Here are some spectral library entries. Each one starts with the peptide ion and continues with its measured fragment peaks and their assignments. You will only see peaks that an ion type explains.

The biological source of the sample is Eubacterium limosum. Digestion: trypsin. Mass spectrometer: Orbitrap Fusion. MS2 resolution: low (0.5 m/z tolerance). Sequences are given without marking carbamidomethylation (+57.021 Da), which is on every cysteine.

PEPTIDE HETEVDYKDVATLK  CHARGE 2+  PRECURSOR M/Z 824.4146
m/z: 249.11 | I: 8 (b2-H2O)
m/z: 267.11 | I: 28 (b2)
m/z: 497.31 | I: 13 (b4)
m/z: 531.36 | I: 33 (y5)
m/z: 596.30 | I: 19 (b5)
m/z: 646.44 | I: 11 (y6)
m/z: 691.62 | I: 24 (y12^2+)
m/z: 693.36 | I: 11 (b6-H2O)
m/z: 711.42 | I: 45 (b6)
m/z: 712.39 | I: 9 (b6 iso1)
m/z: 751.48 | I: 13 (b13^2+)
m/z: 756.01 | I: 37 (y13^2+)
m/z: 774.58 | I: 12 (y7)
m/z: 815.41 | I: 100 (parent-H2O^2+)
m/z: 874.50 | I: 9 (b7)
m/z: 937.63 | I: 45 (y8)
m/z: 938.64 | I: 12 (y8 iso1)
m/z: 1052.63 | I: 33 (y9)
m/z: 1053.66 | I: 22 (y9 iso1)
m/z: 1099.54 | I: 19 (b9-H2O)
m/z: 1117.58 | I: 17 (b9)
m/z: 1151.71 | I: 22 (y10)
m/z: 1280.89 | I: 14 (y11)
m/z: 1281.88 | I: 8 (y11 iso1)
m/z: 1363.75 | I: 8 (y12-H2O)
m/z: 1381.85 | I: 91 (y12)
m/z: 1382.79 | I: 41 (y12 iso1)
m/z: 1388.77 | I: 8 (b12)
m/z: 1501.87 | I: 11 (b13)
m/z: 1510.99 | I: 11 (y13)
m/z: 1511.99 | I: 7 (y13 iso1)
Est. probability: 0.99

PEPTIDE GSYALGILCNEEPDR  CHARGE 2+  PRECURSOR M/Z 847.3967
m/z: 387.29 | I: 44 (y3)
m/z: 516.38 | I: 23 (y4)
m/z: 644.44 | I: 20 (b7-H2O)
m/z: 662.47 | I: 15 (b7)
m/z: 759.40 | I: 15 (y6)
m/z: 775.62 | I: 31 (b8 or y13^2+)
m/z: 838.83 | I: 100 (parent-H2O^2+)
m/z: 919.53 | I: 42 (y7)
m/z: 1032.56 | I: 55 (y8)
m/z: 1033.50 | I: 31 (y8 iso1)
m/z: 1145.57 | I: 49 (y9)
m/z: 1146.59 | I: 14 (y9 iso1)
m/z: 1178.74 | I: 19 (b11)
m/z: 1179.54 | I: 14 (b11 iso1)
m/z: 1202.67 | I: 54 (y10)
m/z: 1203.76 | I: 29 (y10 iso1)
m/z: 1307.67 | I: 61 (b12)
m/z: 1308.71 | I: 26 (b12 iso1)
Est. probability: 0.99

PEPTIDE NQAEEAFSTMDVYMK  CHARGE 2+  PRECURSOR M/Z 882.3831
m/z: 314.21 | I: 8 (b3)
m/z: 441.30 | I: 55 (y3)
m/z: 443.29 | I: 10 (b4)
m/z: 540.26 | I: 16 (y4)
m/z: 572.29 | I: 12 (b5)
m/z: 626.32 | I: 14 (b6-NH3)
m/z: 643.39 | I: 25 (b6)
m/z: 655.34 | I: 32 (y5)
m/z: 773.32 | I: 23 (b7-NH3)
m/z: 774.40 | I: 10 (b7-NH3 iso1)
m/z: 786.41 | I: 21 (y6)
m/z: 787.39 | I: 7 (y6 iso1)
m/z: 790.37 | I: 39 (b7)
m/z: 791.49 | I: 11 (b7 iso1)
m/z: 860.37 | I: 18 (b8-NH3)
m/z: 861.41 | I: 10 (b8-NH3 iso1)
m/z: 887.51 | I: 8 (y7)
m/z: 960.57 | I: 11 (b9-H2O)
m/z: 974.55 | I: 100 (y8)
m/z: 975.53 | I: 34 (y8 iso1)
m/z: 978.54 | I: 8 (b9)
m/z: 1091.58 | I: 9 (b10-H2O)
m/z: 1109.48 | I: 12 (b10)
m/z: 1110.47 | I: 7 (b10 iso1)
m/z: 1121.55 | I: 88 (y9)
m/z: 1122.59 | I: 26 (y9 iso1)
m/z: 1192.59 | I: 48 (y10)
m/z: 1193.58 | I: 21 (y10 iso1)
m/z: 1224.55 | I: 17 (b11)
m/z: 1305.64 | I: 13 (b12-H2O)
m/z: 1306.63 | I: 13 (b12-NH3)
m/z: 1321.71 | I: 37 (y11)
m/z: 1322.71 | I: 15 (y11 iso1)
m/z: 1323.64 | I: 58 (b12)
m/z: 1324.67 | I: 16 (b12 iso1)
m/z: 1450.73 | I: 19 (y12)
m/z: 1451.59 | I: 17 (y12 iso1)
m/z: 1486.72 | I: 19 (b13)
m/z: 1487.67 | I: 7 (b13 iso1)
m/z: 1521.70 | I: 48 (y13)
m/z: 1522.76 | I: 26 (y13 iso1)
m/z: 1617.73 | I: 18 (b14)
Est. probability: 0.99

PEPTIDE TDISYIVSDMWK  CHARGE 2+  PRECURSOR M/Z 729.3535
m/z: 333.22 | I: 12 (y2)
m/z: 417.21 | I: 10 (b4)
m/z: 464.25 | I: 10 (y3)
m/z: 562.23 | I: 27 (y4-NH3 or b5-H2O)
m/z: 579.27 | I: 67 (y4)
m/z: 621.50 | I: 16 (y10^2+)
m/z: 648.30 | I: 7 (y5-H2O)
m/z: 666.39 | I: 100 (y5)
m/z: 667.33 | I: 22 (y5 iso1)
m/z: 675.33 | I: 18 (b6-H2O)
m/z: 676.27 | I: 9 (b6-H2O iso1)
m/z: 693.45 | I: 55 (b6)
m/z: 694.33 | I: 26 (b6 iso1)
m/z: 720.43 | I: 32 (parent-H2O^2+)
m/z: 765.40 | I: 100 (y6)
m/z: 766.37 | I: 30 (y6 iso1)
m/z: 774.48 | I: 21 (b7-H2O)
m/z: 775.51 | I: 7 (b7-H2O iso1)
m/z: 792.42 | I: 40 (b7)
m/z: 793.36 | I: 8 (b7 iso1)
m/z: 861.52 | I: 15 (b8-H2O)
m/z: 878.48 | I: 81 (y7)
m/z: 994.47 | I: 9 (b9)
m/z: 1041.56 | I: 41 (y8)
m/z: 1042.65 | I: 15 (y8 iso1)
m/z: 1125.63 | I: 24 (b10)
m/z: 1128.57 | I: 56 (y9)
m/z: 1129.66 | I: 29 (y9 iso1)
m/z: 1241.68 | I: 15 (y10)
m/z: 1242.73 | I: 10 (y10 iso1)
m/z: 1311.65 | I: 39 (b11)
m/z: 1312.61 | I: 22 (b11 iso1)
Est. probability: 0.99

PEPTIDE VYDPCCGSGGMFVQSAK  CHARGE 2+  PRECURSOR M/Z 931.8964
m/z: 305.33 | I: 2 (y3)
m/z: 433.35 | I: 4 (y4)
m/z: 532.40 | I: 3 (y5)
m/z: 635.33 | I: 3 (b5)
m/z: 679.48 | I: 5 (y6)
m/z: 694.93 | I: 4 (y13^2+)
m/z: 743.50 | I: 100 (y14^2+)
m/z: 792.06 | I: 4 (y15-H2O^2+)
m/z: 795.25 | I: 2 (b6)
m/z: 801.03 | I: 40 (y15^2+)
m/z: 852.34 | I: 2 (b7)
m/z: 867.52 | I: 3 (y8)
m/z: 924.48 | I: 7 (y9)
m/z: 1011.59 | I: 4 (y10)
m/z: 1012.56 | I: 2 (y10 iso1)
m/z: 1068.66 | I: 8 (y11)
m/z: 1069.49 | I: 2 (y11 iso1)
m/z: 1184.42 | I: 5 (b11)
m/z: 1228.64 | I: 7 (y12)
m/z: 1229.58 | I: 2 (y12 iso1)
m/z: 1430.73 | I: 7 (b13)
m/z: 1431.57 | I: 2 (b13 iso1)
m/z: 1485.79 | I: 5 (y14)
m/z: 1486.79 | I: 4 (y14 iso1)
m/z: 1558.64 | I: 5 (b14)
m/z: 1559.80 | I: 2 (b14 iso1)
m/z: 1716.78 | I: 3 (b16)
Est. probability: 0.99